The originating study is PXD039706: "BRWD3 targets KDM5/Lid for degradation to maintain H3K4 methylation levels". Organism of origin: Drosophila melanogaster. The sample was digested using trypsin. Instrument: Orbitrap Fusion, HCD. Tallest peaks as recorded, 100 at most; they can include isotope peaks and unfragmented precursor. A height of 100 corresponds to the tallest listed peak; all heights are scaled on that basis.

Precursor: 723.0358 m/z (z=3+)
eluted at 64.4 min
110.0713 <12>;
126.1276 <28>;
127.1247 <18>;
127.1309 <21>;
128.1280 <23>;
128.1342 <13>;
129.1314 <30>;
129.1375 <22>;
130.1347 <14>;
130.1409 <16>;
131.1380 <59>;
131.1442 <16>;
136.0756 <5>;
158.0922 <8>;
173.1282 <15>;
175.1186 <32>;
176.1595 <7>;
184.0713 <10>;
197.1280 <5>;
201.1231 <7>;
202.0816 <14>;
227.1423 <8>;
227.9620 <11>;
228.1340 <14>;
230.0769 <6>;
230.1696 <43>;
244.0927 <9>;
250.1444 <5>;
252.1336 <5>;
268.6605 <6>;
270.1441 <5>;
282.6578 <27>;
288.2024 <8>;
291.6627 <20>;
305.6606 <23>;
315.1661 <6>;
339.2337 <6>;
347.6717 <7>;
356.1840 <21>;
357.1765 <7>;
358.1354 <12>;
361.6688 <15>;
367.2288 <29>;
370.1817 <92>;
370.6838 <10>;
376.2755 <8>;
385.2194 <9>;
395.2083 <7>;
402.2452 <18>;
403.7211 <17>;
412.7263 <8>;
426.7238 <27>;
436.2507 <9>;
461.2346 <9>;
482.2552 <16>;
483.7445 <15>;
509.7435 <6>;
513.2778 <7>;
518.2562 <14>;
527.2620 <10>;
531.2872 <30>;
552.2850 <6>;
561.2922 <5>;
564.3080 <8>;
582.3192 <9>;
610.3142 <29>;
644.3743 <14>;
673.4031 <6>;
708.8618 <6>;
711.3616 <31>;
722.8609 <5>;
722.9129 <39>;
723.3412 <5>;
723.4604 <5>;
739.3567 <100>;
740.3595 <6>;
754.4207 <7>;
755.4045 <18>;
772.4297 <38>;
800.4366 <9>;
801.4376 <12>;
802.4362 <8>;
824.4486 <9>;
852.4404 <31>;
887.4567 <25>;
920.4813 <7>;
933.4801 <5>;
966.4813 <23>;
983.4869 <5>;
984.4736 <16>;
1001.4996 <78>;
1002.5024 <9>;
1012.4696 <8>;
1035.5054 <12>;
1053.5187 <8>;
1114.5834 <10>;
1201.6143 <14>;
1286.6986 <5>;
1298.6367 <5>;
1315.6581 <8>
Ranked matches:
#1 [+229.1629]-HS[+27.9949]QELNSINDQLENLR - 90%
PTMs: a TMT 6/10/11-plex tag on the N-terminus and formylation on S2; Share of listed intensity explained: 79%; Bond coverage: 15 of 15; Stretches of unproven order: none
Fragment annotation:
175.1186,y1 +R
288.2024,y2 +L
402.2452,y3 +N
531.2872,y4 +E
644.3743,y5 +L
772.4297,y6 +Q
887.4567,y7 +D
1001.4996,y8 +N
1114.5834,y9 +I
1201.6143,y10 +S
1315.6581,y11 +N
367.2288,b1 +[+229.1629]-H
482.2552,b2 +S[+27.9949]
610.3142,b3 +Q
305.6606,b3^2
739.3567,b4 +E
370.1817,b4^2
852.4404,b5 +L
426.7238,b5^2
966.4813,b6 +N
483.7445,b6^2
1053.5187,b7 +S
527.2620,b7^2
158.0922,y1-NH3
385.2194,y3-NH3
513.2778,y4-H2O
754.4207,y6-H2O
755.4045,y6-NH3
983.4869,y8-H2O
984.4736,y8-NH3
1298.6367,y11-NH3
361.6688,b4-NH3^2
1035.5054,b7-H2O
518.2562,b7-H2O^2
339.2337,a1
582.3192,a3
711.3616,a4
824.4486,a5
173.1282,internal-SI-CO
184.0713,internal-NS-H2O
201.1231,internal-SI
202.0816,internal-NS
228.1340,internal-LN
230.0769,internal-ND
244.0927,internal-S[+27.9949]Q
315.1661,internal-LNS
357.1765,internal-ELN
358.1354,internal-NDQ
110.0713,H immonium
230.1696,cleaved tag
126.1276,tag reporter
127.1247,tag reporter
127.1309,tag reporter
128.1280,tag reporter
128.1342,tag reporter
129.1314,tag reporter
129.1375,tag reporter
130.1347,tag reporter
130.1409,tag reporter
131.1380,tag reporter
131.1442,tag reporter
370.6838,b4^2 13C
740.3595,b4 13C
1002.5024,y8 13C